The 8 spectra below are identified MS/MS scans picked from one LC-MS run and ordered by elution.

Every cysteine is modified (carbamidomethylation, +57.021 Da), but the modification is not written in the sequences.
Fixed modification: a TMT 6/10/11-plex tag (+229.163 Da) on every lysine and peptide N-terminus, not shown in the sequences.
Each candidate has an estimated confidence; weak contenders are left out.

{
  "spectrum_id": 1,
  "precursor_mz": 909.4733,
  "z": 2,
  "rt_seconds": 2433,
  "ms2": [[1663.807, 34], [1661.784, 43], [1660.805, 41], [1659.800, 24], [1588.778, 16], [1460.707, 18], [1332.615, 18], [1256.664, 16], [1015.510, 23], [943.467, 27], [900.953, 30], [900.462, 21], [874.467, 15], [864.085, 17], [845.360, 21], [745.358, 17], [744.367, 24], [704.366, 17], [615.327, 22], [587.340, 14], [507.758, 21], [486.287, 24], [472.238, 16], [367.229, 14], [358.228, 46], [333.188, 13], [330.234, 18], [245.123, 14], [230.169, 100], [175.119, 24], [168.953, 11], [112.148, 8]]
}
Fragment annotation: 175.119 y1; 333.188 y3; 704.366 y8; 874.467 y10; 358.228 b1; 486.287 b2; 615.327 b3; 744.367 b4; 943.467 b6; 245.123 y2-17; 330.234 a1; 587.340 a3; 900.462 prec-17^2; 230.169 intact tag
Best match: QQEEAQAVAAASAASR isolated at M+1 (near certain, 99%)

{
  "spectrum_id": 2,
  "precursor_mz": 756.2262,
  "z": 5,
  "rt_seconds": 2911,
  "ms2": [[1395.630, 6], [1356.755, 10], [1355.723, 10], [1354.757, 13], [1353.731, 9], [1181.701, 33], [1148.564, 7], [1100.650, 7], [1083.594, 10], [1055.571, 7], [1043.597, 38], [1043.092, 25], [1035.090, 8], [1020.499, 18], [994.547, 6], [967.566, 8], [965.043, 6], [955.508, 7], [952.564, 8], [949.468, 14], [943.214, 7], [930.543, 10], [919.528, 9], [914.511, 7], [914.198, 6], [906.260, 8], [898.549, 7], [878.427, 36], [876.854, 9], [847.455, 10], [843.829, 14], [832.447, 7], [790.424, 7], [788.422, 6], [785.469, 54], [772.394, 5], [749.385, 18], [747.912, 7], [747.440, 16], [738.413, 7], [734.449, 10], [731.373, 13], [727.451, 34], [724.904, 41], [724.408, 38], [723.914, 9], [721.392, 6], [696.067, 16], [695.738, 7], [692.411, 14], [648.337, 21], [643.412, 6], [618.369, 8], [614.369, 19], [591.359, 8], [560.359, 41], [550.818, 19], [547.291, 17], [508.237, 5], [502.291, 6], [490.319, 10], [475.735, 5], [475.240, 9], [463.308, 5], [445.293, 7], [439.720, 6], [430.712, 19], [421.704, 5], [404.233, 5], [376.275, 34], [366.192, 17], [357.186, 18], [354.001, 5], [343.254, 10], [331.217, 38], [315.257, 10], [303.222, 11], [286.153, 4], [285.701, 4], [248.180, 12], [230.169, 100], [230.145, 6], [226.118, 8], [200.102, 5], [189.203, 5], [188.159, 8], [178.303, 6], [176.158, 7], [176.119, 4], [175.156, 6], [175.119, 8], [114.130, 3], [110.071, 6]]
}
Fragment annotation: 175.119 y1; 404.233 y7^2; 502.291 y9^2; 550.818 y10^2; 930.543 y15^2; 1043.092 y17^2; 695.738 y17^3; 843.829 y19^3; 876.854 y20^3; 919.528 y21^3; 943.214 y22^3; 1043.597 y25^3; 331.217 b1; 547.291 b3; 648.337 b4; 749.385 b5; 878.427 b6; 949.468 b7; 1020.499 b8; 1148.564 b9; 790.424 y7-17; 1083.594 y10-17; 731.373 b5-18; 303.222 a1; 721.392 a5; 230.169 intact tag; 696.067 y17^3 13C
Best match: TSETTEAAQVSKPQGPTFKPPVPPRPQGR isolated at M+1 (very likely, 95%)

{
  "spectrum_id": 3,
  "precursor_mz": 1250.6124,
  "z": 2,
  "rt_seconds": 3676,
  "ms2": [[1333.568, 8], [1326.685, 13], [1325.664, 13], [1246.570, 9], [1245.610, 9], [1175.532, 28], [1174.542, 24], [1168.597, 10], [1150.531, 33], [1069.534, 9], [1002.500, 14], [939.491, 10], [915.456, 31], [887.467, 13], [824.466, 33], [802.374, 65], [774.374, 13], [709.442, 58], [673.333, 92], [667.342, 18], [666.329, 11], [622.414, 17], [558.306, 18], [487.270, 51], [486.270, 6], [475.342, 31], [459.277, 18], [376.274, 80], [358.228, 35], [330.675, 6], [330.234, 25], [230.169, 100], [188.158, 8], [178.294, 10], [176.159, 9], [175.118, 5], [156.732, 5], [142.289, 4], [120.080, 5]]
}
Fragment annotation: 376.274 y1; 475.342 y2; 622.414 y3; 709.442 y4; 824.466 y5; 939.491 y6; 1325.664 y10; 358.228 b1; 487.270 b2; 558.306 b3; 673.333 b4; 802.374 b5; 915.456 b6; 1002.500 b7; 1174.542 b9; 330.234 a1; 459.277 a2; 887.467 a6; 120.080 immonium F; 230.169 intact tag
Best match: QEADELSGDASVEDDSFVK isolated at M+1 (near certain, 99%)

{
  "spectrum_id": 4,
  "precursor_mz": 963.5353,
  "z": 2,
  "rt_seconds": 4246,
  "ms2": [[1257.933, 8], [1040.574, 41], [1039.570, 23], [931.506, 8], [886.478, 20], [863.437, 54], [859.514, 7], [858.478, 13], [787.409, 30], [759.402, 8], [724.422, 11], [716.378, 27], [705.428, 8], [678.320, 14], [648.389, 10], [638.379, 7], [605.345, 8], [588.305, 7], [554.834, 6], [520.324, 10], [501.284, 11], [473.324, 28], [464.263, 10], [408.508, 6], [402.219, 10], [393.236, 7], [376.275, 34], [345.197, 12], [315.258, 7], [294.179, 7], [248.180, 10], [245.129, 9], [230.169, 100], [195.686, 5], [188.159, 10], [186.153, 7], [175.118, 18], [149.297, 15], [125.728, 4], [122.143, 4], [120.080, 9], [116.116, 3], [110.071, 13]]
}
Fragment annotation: 376.275 y1; 520.324 y3; 724.422 y5; 1039.570 y8; 605.345 y10^2; 345.197 b1; 402.219 b2; 501.284 b3; 716.378 b5; 787.409 b6; 886.478 b7; 120.080 immonium F; 230.169 intact tag; 1040.574 y8 13C
Best match: DGVSQAVPAFGFGSK isolated at M+1 (near certain, 99%)

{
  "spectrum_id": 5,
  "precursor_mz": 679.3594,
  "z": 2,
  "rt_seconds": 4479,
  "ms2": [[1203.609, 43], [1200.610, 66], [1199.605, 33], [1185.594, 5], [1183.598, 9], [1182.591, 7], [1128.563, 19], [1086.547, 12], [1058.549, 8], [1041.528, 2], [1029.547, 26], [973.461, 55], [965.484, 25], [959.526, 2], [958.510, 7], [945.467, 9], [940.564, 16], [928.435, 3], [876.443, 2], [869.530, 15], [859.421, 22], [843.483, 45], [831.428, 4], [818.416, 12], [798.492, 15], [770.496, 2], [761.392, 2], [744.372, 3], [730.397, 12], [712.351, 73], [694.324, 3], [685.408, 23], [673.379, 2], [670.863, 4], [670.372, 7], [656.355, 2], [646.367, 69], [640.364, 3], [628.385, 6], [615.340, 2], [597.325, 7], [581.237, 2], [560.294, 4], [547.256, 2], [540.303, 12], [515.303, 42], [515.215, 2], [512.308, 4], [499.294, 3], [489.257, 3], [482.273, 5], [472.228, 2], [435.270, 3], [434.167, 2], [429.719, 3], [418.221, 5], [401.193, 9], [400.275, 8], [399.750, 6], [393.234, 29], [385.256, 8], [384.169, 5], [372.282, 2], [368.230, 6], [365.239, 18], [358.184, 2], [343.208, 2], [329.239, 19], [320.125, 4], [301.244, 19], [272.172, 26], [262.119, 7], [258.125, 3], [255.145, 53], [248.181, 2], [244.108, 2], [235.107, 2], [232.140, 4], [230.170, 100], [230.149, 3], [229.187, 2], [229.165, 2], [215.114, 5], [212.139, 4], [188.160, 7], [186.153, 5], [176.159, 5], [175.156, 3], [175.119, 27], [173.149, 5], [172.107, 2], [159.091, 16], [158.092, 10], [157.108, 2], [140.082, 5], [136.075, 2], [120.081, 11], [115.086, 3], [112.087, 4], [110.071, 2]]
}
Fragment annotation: 175.119 y1; 272.172 y2; 385.256 y3; 499.294 y4; 646.367 y5; 761.392 y6; 818.416 y7; 965.484 y8; 393.234 b1; 540.303 b2; 597.325 b3; 712.351 b4; 859.421 b5; 973.461 b6; 1086.547 b7; 1183.598 b8; 157.108 y1-18; 158.092 y1-17; 255.145 y2-17; 368.230 y3-17; 482.273 y4-17; 744.372 y6-17; 365.239 a1; 512.308 a2; 831.428 a5; 945.467 a6; 1058.549 a7; 262.119 int FN; 320.125 int FGD; 434.167 int GDFN; 112.087 immonium R-17; 120.081 immonium F; 136.075 immonium Y; 230.170 intact tag
Best match: YFGDFNLPR (near certain, 99%)

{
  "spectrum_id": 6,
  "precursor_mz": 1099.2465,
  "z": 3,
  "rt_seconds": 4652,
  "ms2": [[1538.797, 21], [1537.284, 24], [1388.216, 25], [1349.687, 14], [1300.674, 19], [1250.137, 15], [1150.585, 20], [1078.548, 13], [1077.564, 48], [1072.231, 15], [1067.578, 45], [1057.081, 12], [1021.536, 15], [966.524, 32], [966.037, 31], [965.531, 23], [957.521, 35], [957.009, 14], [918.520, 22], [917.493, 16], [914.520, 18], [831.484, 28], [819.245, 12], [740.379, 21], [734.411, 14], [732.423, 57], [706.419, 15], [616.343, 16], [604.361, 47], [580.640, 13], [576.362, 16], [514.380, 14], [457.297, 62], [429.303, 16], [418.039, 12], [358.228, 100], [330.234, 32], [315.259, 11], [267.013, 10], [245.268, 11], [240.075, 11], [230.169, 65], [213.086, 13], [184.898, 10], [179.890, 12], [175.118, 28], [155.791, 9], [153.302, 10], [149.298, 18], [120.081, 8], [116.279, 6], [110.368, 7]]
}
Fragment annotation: 175.118 y1; 740.379 y6; 965.531 y18^2; 358.228 b1; 457.297 b2; 604.361 b3; 732.423 b4; 831.484 b5; 957.009 y18-17^2; 1300.674 b9-64; 330.234 a1; 429.303 a2; 576.362 a3; 120.081 immonium F; 230.169 intact tag; 966.037 y18^2 13C
Best match: QVFQVM(ox)EEQPPGTLVGTIPTRPGFTYR isolated at M+2 (very likely, 85%)

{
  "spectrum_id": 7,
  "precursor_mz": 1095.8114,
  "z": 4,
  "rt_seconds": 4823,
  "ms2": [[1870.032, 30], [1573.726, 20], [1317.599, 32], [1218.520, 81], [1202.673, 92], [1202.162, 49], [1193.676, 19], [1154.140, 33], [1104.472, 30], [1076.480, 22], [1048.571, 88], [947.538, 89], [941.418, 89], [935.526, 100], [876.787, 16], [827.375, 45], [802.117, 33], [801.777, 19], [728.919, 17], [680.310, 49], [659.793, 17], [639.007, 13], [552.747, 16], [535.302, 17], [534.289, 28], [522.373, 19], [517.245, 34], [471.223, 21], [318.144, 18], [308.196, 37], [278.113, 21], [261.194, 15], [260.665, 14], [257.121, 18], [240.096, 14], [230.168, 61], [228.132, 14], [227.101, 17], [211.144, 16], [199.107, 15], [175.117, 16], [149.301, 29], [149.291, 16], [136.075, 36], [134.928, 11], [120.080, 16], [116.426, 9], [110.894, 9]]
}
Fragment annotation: 175.117 y1; 947.538 y9; 1870.032 y15; 935.526 y15^2; 1048.571 y17^2; 1202.162 y20^2; 801.777 y20^3; 517.245 b3; 680.310 b4; 827.375 b5; 941.418 b6; 1104.472 b7; 1218.520 b8; 1317.599 b9; 1573.726 b11; 1193.676 y20-17^2; 1076.480 a7; 199.107 int PE-28; 211.144 int PL; 227.101 int PE; 228.132 int VQ; 257.121 int QQ; 278.113 int NY; 308.196 int PPL; 318.144 int PGY; 534.289 int PPLPE; 120.080 immonium F; 136.075 immonium Y; 230.168 intact tag; 802.117 y20^3 13C; 1202.673 y20^2 13C
Best match: GDDYFNYNVQQTSTNPPLPEPGYFTKPPLVAHASR isolated at M+1 (very likely, 85%)

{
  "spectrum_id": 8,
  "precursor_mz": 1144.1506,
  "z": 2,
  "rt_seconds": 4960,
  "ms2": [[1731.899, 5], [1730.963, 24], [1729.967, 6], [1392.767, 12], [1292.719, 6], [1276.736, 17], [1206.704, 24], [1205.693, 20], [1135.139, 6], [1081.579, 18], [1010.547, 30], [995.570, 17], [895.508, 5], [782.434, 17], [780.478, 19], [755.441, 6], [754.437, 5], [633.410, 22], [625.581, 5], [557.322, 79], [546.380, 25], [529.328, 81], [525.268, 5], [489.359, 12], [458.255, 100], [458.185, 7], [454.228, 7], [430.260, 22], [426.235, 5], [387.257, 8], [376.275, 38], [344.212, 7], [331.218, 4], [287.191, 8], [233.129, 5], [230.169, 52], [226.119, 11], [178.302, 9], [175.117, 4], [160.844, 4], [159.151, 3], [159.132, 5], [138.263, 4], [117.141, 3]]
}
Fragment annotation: 376.275 y1; 489.359 y2; 546.380 y3; 633.410 y4; 780.478 y5; 995.570 y7; 1205.693 y9; 1276.736 y10; 1729.967 y14; 287.191 b1; 344.212 b2; 458.255 b3; 557.322 b4; 782.434 b6; 895.508 b7; 1010.547 b8; 1081.579 b9; 430.260 a3; 529.328 a4; 754.437 a6; 1135.139 prec-17^2; 226.119 int PQ; 426.235 int PISQ; 454.228 int PQLD; 525.268 int PQLDA; 230.169 intact tag; 755.441 a6 13C; 1206.704 y9 13C; 1730.963 y14 13C
Best match: GGNVPQLDAPISQFSGLK isolated at M+1 (near certain, 99%)

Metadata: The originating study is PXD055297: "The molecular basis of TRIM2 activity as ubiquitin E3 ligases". The study's record names Homo sapiens and Mus musculus. Sample details: method: TMT isobaric labelling, high pH reversed-phase fractionation, nanoLC-MS/MS DDA; fraction: fraction 3. Proteins were digested with trypsin. Fragmentation: HCD.